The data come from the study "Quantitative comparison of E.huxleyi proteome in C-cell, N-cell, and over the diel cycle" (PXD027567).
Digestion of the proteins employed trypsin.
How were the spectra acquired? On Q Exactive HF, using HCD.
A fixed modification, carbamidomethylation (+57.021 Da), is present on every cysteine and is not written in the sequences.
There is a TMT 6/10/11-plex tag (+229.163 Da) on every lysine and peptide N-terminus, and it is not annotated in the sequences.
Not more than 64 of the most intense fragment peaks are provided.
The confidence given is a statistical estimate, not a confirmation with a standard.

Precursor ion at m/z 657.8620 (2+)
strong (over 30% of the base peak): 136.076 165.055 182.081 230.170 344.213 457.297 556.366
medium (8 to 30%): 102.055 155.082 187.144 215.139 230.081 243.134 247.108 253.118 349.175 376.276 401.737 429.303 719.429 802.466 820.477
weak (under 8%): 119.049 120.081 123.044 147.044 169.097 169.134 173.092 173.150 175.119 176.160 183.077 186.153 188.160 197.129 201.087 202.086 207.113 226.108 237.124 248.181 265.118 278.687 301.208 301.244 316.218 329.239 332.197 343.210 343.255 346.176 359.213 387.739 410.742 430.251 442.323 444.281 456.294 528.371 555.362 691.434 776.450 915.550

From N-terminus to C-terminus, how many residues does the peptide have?
Its length is 9 residues.

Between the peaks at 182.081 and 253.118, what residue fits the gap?
Observed difference: 71.037. Matching residue: alanine (A). Residue mass: 71.037.

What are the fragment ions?
ion	m/z
y1	182.081
y2	253.118
b1	344.213
b2	457.297
b3	556.366
b4	719.429
b5	820.477
b5-H2O	802.466
b6-H2O	915.550
a1	316.218
a2	429.303
a3	528.371
a4	691.434
internal-EA-CO	173.092
internal-EA-H2O	183.077
internal-TL-CO	187.144
internal-TL-H2O	197.129
internal-EA	201.087
internal-TL	215.139
internal-YT-CO	237.124
internal-LE	243.134
internal-YT-H2O	247.108
internal-YT	265.118
immonium E	102.055
immonium Y	136.076
whole tag	230.170

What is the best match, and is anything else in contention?
NLVYTLEAY, firm

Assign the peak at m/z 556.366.
For m/z 556.366, the assignment is b3: the first 3 residues (NLV), charge 1+.

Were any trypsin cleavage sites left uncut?
Missed cleavages: none.